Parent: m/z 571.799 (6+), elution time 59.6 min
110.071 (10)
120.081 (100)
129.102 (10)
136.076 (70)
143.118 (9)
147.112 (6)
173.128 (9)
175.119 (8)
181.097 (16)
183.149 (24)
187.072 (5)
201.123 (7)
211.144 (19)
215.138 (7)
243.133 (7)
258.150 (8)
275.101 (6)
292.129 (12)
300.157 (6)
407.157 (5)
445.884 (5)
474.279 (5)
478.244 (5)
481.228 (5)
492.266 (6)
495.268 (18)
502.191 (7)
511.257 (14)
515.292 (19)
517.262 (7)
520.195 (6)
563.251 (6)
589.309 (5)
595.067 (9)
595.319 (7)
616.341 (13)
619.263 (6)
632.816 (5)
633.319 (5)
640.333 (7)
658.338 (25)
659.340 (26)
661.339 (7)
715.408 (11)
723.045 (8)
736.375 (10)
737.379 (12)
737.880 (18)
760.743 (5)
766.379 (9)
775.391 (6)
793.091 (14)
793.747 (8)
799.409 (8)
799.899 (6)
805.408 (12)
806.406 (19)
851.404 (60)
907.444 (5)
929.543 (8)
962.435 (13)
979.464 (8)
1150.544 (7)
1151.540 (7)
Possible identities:
  ESGYTVLEGLPLSTQGHHWPHGITIVTPDRK, probability 90%
Modified residues: none
Explained intensity: 24%
Bond coverage: 8 of 30
Source protein: ArfGAP with dual PH domains 1 (Adap1, E9PY16)
Species: Mus musculus
Precursor neutral mass: 3424.750 Da
Residues whose order the peaks leave open: E1-L10, S13-I23, T24-I25, P28-R30
Fragment ions:
- 147.112: y1 +K
- 515.292: y4 +PDR
- 258.150: y4^2
- 616.341: y5 +T
- 715.408: y6 +V
- 929.543: y8 +TI
- 723.045: y19^3
- 760.743: y20^3 +L
- 793.091: y21^3 +P
- 129.102: y1-18
- 300.157: y5-17^2
- 619.263: b6-18
- 110.071: imm. H
- 136.076: imm. Y

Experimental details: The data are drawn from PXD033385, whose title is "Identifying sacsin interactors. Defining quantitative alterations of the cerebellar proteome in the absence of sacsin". Species listed for the study: Homo sapiens and Mus musculus. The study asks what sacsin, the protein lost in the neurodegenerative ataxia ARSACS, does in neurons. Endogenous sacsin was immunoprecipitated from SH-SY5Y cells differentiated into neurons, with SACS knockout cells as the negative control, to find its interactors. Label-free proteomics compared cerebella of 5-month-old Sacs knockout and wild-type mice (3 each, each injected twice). Sample details: strain: C57BL/6; material: cerebellum; genotype: Sacs knockout; extract: whole tissue lysate (8 M urea); method: Orbitrap Exploris 480. Digestion was done with trypsin. Fragmentation was done with HCD.